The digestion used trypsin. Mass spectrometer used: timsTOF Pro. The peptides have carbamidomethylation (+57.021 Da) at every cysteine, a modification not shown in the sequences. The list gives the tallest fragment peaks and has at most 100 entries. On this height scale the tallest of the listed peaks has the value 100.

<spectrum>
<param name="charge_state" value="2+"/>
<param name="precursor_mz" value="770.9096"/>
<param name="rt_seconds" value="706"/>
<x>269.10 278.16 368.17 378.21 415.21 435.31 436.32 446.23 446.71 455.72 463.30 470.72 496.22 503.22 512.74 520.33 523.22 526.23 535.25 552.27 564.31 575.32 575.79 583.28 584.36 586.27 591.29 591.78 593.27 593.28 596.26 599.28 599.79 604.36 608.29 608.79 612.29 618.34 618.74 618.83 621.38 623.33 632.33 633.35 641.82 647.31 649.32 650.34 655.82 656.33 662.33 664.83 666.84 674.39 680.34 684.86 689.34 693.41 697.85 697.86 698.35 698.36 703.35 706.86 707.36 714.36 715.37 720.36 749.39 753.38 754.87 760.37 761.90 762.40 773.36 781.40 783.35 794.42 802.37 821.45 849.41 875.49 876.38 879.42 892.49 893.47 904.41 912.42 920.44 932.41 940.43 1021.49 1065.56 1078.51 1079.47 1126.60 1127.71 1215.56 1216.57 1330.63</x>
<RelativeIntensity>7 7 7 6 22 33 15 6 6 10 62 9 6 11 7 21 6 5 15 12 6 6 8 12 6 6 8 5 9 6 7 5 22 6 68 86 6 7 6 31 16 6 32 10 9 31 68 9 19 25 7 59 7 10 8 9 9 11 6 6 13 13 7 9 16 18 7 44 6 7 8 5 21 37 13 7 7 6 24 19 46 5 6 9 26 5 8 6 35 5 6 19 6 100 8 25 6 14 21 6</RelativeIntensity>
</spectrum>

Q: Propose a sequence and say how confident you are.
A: LVLHGTAEAPHHMK
How sure: 99%

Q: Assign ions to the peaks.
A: [(269.10, "internal-HM"), (278.16, "y2"), (415.21, "y3"), (435.31, "a4"), (463.30, "b4"), (503.22, "internal-PHHM"), (520.33, "b5"), (535.25, "y4-17"), (552.27, "y4"), (599.28, "y11-18^2"), (608.29, "y11^2"), (608.79, "y11^2 isotope"), (621.38, "b6"), (623.33, "b12-18^2"), (632.33, "b12^2"), (649.32, "y5"), (655.82, "y12-18^2"), (656.33, "y12-17^2"), (664.83, "y12^2"), (674.39, "b7-18"), (697.86, "b13^2"), (714.36, "y13^2"), (720.36, "y6"), (761.90, "p-18^2"), (762.40, "p-17^2"), (821.45, "b8"), (849.41, "y7"), (892.49, "b9"), (920.44, "y8"), (1021.49, "y9"), (1078.51, "y10"), (1126.60, "b11"), (1215.56, "y11"), (1216.57, "y11 isotope")]